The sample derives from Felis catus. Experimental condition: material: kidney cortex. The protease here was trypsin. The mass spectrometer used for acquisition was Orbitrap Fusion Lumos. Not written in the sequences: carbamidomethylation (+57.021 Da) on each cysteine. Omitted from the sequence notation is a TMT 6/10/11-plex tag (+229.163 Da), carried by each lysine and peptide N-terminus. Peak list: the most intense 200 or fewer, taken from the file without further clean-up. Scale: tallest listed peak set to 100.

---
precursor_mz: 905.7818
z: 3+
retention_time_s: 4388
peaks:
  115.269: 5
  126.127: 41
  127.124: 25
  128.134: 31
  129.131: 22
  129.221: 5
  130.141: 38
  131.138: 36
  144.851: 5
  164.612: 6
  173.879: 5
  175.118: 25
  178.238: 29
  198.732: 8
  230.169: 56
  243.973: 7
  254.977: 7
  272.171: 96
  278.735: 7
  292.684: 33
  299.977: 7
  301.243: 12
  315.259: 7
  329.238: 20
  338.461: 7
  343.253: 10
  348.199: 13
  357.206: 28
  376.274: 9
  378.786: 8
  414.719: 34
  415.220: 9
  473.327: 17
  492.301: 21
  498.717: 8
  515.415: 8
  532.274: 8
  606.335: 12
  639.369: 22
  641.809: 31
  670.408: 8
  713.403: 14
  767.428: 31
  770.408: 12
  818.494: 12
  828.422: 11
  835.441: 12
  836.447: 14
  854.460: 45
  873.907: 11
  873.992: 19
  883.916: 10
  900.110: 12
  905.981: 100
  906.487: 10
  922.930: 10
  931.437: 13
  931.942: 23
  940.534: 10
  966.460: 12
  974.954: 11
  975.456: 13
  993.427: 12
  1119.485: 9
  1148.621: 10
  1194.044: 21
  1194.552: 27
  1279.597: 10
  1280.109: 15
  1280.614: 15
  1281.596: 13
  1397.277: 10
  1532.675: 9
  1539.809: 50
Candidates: {"VYFQSPPGAAGEGPGGADDEGPVRR": "fairly high"}
Calculated monoisotopic mass: 2714.3251 Da; Intensity explained: 54%; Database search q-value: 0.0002; Source protein: Protein phosphatase 1 regulatory subunit 14 (PPP1R14B, A0ABI8AP52); Protein positions: 28-52; Residues the ladder does not order: P6-E12, G13-D18, G21-R24
Ion assignments: reporter ion = 126.127, reporter ion = 127.124, reporter ion = 128.134, reporter ion = 129.131, reporter ion = 130.141, reporter ion = 131.138, y1 = 175.118, tag ion = 230.169, y5(2+) = 292.684, a1 = 301.243, b1 = 329.238, y6-H2O(2+) = 348.199, y6(2+) = 357.206, y7(2+) = 414.719, y7(2+) M+1 = 415.220, b2 = 492.301, b3 = 639.369, y13(2+) = 641.809, y6 = 713.403, b4 = 767.428, y7 = 828.422, b5-H2O = 836.447, b5 = 854.460, y19-H2O(2+) = 873.907, precursor-NH3(3+) = 900.110, y20-NH3(2+) = 922.930, y20(2+) = 931.437, y20(2+) M+1 = 931.942, y21(2+) = 974.954, y21(2+) M+1 = 975.456, y24(2+) = 1194.044, y24(2+) M+1 = 1194.552